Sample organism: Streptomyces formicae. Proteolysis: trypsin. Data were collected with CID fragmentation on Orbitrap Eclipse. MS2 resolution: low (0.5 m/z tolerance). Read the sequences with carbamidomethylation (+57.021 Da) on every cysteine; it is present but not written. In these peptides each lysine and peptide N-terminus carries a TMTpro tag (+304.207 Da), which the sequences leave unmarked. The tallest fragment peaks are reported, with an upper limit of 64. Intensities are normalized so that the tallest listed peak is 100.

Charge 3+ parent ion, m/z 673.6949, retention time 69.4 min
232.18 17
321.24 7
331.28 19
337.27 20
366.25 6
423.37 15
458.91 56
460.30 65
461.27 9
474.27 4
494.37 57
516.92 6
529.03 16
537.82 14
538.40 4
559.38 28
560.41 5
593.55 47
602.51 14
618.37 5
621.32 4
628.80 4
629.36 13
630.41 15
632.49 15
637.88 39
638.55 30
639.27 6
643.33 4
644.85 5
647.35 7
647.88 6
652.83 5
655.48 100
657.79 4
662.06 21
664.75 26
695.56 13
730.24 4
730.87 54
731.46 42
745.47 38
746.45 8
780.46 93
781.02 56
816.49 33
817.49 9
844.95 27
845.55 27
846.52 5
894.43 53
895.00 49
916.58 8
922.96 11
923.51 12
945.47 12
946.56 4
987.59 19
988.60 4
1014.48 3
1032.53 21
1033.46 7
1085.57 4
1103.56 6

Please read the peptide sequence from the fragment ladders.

The precursor ion (m/z 673.6949, charge 3+) has a neutral mass of 2018.063 Da.

y series, C-terminal residue first, counted from water plus a proton (19.018):
y2 232.18: +213.16 = possibly G + R, or N + V
y3 331.28: +99.10 = V
y4 460.30: +129.02 = E
y5 559.38: +99.08 = V
y6 630.41: +71.03 = A
y7 745.47: +115.06 = D
y8 816.49: +71.02 = A
y9 945.47: +128.98 = E
y10 1032.53: +87.06 = S
y11 1103.56: +71.03 = A
Step from the last y ion to MH+: 915.51 = a gap that this step does not resolve

Start at 1.007 (a proton) and follow the b series from the N-terminus:
b? 632.49: +631.48 = a gap that this step does not resolve
b? 731.46: +98.97 = V
b? 845.55: +114.09 = N
b? 916.58: +71.03 = A
b? 987.59: +71.01 = A

What the steps support is [631.48 Da]VNAASEADAVEV[213.16 Da]; they leave the rest open.

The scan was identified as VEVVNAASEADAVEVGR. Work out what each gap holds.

631.48 Da is [TMTpro]-VEV, whose residues add up to 631.387.
213.16 Da is GR, whose residues add up to 213.123.
The peptide's calculated mass is 2018.060 Da.

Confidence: confident
Fragment matches: y2 +GR 232.18, y3 +V 331.28, y4 +E 460.30, y5 +V 559.38, y6 +A 630.41, y7 +D 745.47, y8 +A 816.49, y9 +E 945.47, y10 +S 1032.53, y10++ 516.92, y11 +A 1103.56, y13++ +NA 644.85, b3 +VEV 632.49, b4 +V 731.46, b5 +N 845.55, b5++ 423.37, b6 +A 916.58, b7 +A 987.59, b7++ 494.37, b8++ +S 537.82, b9++ +E 602.51, b10++ +A 637.88, b11++ +D 695.56, b12++ +A 730.87, b13++ +V 780.46, b14++ +E 844.95, b15++ +V 894.43, b16++ +G 922.96, y10-H2O 1014.48, y11-H2O 1085.57, b8-H2O++ 529.03, b9-H2O++ 593.55, y4 isotope 461.27, y5 isotope 560.41, y7 isotope 746.45, y8 isotope 817.49, b5 isotope 846.52, y9 isotope 946.56, b7 isotope 988.60, y10 isotope 1033.46